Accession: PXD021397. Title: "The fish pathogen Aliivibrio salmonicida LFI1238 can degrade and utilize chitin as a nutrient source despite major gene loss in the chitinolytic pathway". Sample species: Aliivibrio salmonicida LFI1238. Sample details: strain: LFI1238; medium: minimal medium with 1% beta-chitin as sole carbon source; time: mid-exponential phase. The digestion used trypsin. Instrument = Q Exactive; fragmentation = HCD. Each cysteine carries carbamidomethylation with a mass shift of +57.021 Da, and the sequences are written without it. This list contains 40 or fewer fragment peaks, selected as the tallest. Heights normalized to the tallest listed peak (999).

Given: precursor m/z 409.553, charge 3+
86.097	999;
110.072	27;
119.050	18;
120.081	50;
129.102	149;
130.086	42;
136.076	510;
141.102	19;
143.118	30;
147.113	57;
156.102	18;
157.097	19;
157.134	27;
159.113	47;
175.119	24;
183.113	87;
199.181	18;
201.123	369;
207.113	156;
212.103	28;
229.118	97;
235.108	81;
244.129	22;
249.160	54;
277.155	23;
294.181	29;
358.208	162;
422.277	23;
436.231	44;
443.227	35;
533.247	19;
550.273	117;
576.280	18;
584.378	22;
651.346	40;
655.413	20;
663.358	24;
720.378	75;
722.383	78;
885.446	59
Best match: LDIYANDKFK
Confidence: secure, 99%
Intensity explained: 75%
Cleavages seen: 7 of 9
Organism: Aliivibrio salmonicida
Assigned peaks: 147.113 = y1+; 294.181 = y2+; 422.277 = y3+; 651.346 = y5+; 722.383 = y6+; 885.446 = y7+; 443.227 = y7++; 229.118 = b2+; 129.102 = y1-H2O+; 130.086 = y1-NH3+; 277.155 = y2-NH3+; 201.123 = a2+; 207.113 = YA-CO internal; 235.108 = YA internal; 244.129 = DK internal; 86.097 = imm(L/I); 120.081 = imm(F); 136.076 = imm(Y)
Likely interfering peptide: VGINGFGR, charge 2, m/z 410.23; its peaks: 157.097 = b2+; 175.119 = y1+; 436.231 = y4+; 550.273 = y5+; 663.358 = y6+; 720.378 = y7+